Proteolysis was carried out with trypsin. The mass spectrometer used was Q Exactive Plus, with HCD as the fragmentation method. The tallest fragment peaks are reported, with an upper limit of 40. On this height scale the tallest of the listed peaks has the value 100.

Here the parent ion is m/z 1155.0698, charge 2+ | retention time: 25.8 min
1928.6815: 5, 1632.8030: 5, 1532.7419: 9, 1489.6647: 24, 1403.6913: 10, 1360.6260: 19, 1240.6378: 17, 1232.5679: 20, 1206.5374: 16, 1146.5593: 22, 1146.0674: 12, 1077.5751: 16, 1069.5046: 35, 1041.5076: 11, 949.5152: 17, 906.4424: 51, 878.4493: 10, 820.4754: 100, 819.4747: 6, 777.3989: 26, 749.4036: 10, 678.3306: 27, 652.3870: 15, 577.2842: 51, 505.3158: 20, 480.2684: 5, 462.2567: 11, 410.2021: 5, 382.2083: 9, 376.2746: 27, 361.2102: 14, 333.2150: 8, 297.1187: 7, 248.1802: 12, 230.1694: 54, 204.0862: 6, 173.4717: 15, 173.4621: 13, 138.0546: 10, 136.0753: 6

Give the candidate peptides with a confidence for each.
[TMT6plex]-MTDTVEYYQEPAFEK[TMT6plex] [almost certain, 99%]

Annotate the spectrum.
m/z 376.2746: y1
m/z 505.3158: y2
m/z 652.3870: y3
m/z 820.4754: y5
m/z 949.5152: y6
m/z 1077.5751: y7
m/z 1240.6378: y8
m/z 1403.6913: y9
m/z 1532.7419: y10
m/z 361.2102: b1
m/z 462.2567: b2
m/z 577.2842: b3
m/z 678.3306: b4
m/z 777.3989: b5
m/z 906.4424: b6
m/z 1069.5046: b7
m/z 1232.5679: b8
m/z 1360.6260: b9
m/z 1489.6647: b10
m/z 333.2150: a1
m/z 749.4036: a5
m/z 878.4493: a6
m/z 1041.5076: a7
m/z 1146.0674: precursor-H2O 2+
m/z 1146.5593: precursor-NH3 2+
m/z 136.0753: Imm-Y
m/z 230.1694: tag ion